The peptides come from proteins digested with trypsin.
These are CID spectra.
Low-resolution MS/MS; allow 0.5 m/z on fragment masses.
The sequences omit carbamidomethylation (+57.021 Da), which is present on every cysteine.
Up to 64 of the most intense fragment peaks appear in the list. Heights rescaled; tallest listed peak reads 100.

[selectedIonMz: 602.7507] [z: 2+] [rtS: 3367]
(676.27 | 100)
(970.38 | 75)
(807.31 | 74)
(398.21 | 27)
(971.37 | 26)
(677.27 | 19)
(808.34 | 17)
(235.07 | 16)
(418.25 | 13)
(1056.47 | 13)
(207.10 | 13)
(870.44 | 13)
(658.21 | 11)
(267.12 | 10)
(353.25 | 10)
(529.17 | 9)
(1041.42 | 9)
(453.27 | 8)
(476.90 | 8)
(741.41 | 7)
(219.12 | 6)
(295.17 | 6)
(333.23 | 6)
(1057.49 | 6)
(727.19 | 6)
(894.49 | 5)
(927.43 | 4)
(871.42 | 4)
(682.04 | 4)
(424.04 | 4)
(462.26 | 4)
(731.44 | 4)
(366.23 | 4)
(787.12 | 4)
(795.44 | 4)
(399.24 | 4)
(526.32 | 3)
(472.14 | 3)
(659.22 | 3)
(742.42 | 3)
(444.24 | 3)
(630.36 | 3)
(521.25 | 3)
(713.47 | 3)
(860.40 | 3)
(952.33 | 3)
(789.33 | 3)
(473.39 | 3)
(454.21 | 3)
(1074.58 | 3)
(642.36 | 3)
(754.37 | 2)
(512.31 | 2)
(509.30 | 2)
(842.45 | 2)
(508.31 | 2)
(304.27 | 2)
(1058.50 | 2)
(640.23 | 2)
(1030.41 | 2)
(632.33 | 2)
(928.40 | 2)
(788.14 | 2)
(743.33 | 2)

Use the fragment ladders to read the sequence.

Given a precursor m/z of 602.7507 and a charge of 2+, the neutral mass equals 1203.487 Da.

Reading the y ions from the C-terminus, with water plus a proton (19.018) as the start:
y2 304.27: +285.25 = tentatively E + R, or V + W, order unknown
y3 418.25: +113.98 = N
y5 676.27: +258.02 = maybe E + E
y6 807.31: +131.04 = M
y7 970.38: +163.07 = Y
y8 1041.42: +71.04 = A
Mass difference, last y ion to MH+: 163.07 = Y

b series, read from the N-terminus, starting from a proton (1.007):
b2 235.07: +234.06 = tentatively A + Y, or F + S, or H + P, or M(+15.99) + S, order unknown
b3 398.21: +163.14 = Y
b4 529.17: +130.96 = M
b5 658.21: +129.04 = E
b? 1030.41: +372.20 = maybe W + W
The gap from the last b ion to the whole peptide (MH+, less water) is 156.07, which corresponds to R

Joining the ladders at b 658.21 and y 418.25: 129.04 = E
Joining the ladders at b 1030.41 and y 304.27: 129.18 = E

The matched sequence, YAYMEENER, has a theoretical mass of 1203.487 Da.

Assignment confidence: confident
Peaks accounted for: 207.10 a_2; 235.07 b_2; 304.27 y_2; 398.21 b_3; 399.24 b_3 isotope; 418.25 y_3; 521.25 y_8(2+); 529.17 b_4; 640.23 b_5-18; 658.21 b_5; 676.27 y_5; 677.27 y_5 isotope; 789.33 y_6-18; 807.31 y_6; 808.34 y_6 isotope; 952.33 y_7-18; 970.38 y_7; 971.37 y_7 isotope; 1030.41 b_8; 1041.42 y_8